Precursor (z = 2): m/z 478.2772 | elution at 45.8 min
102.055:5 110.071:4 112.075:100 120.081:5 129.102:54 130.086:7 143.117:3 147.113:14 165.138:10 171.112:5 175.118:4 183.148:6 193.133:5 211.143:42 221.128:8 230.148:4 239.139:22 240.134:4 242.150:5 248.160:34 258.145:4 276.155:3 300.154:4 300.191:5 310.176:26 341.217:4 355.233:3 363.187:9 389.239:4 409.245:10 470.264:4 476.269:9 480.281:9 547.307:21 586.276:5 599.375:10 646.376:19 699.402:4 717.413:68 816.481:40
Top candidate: [Acetyl]-PVAVALDTK
Match probability: 99%
Mods: acetylation on the N-terminus; Calculated monoisotopic mass: 954.5386 Da; Error: +1.3 ppm; Observed mass: 954.540 Da
Explained peaks:
102.055 5 ?
110.071 4 ?
112.075 100 a1
120.081 5 ?
129.102 54 y1-18
130.086 7 y1-17
143.117 3 internal VA-28
147.113 14 y1
165.138 10 ?
171.112 5 internal VA
175.118 4 ?
183.148 6 ?
193.133 5 ?
211.143 42 a2
221.128 8 b2-18
230.148 4 y2-18
239.139 22 b2
240.134 4 ?
242.150 5 internal AVA
248.160 34 y2
258.145 4 ?
276.155 3 ?
300.154 4 internal ALD
300.191 5 ?
310.176 26 b3
341.217 4 internal VAVA
355.233 3 internal AVAL
363.187 9 y3
389.239 4 ?
409.245 10 b4
470.264 4 ?
476.269 9 y4
480.281 9 b5
547.307 21 y5
586.276 5 ?
599.375 10 ?
646.376 19 y6
699.402 4 y7-18
717.413 68 y7
816.481 40 y8

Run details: Species: Homo sapiens. The proteins were cleaved with trypsin. The method of fragmentation was HCD.